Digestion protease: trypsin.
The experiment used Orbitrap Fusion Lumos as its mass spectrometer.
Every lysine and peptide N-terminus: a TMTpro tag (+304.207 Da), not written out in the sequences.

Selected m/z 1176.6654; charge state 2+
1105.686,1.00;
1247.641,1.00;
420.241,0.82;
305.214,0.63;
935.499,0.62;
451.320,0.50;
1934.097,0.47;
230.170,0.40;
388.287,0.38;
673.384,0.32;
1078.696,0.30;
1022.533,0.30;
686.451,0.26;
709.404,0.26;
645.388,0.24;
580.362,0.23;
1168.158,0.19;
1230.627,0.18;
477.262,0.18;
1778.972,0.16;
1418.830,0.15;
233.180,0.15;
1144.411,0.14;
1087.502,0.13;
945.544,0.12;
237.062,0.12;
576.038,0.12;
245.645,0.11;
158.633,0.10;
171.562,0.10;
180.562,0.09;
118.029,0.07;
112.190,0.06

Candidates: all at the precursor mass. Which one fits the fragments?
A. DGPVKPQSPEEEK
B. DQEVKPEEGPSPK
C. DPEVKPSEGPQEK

Option A, DGPVKPQSPEEEK. The b and y ions that match come to 10 for A, 2 for B and 3 for C.

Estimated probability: 99%
Peak labels: 305.214 is tag ion | 420.241 is b1+ | 451.320 is y1+ | 477.262 is b2+ | 580.362 is y2+ | 645.388 is a4+ | 673.384 is b4+ | 686.451 is internal-GPVK | 709.404 is y3+ | 935.499 is y5+ | 1022.533 is y6+ | 1105.686 is b5+ | 1168.158 is parent-NH3++ | 1230.627 is y8-NH3+ | 1247.641 is y8+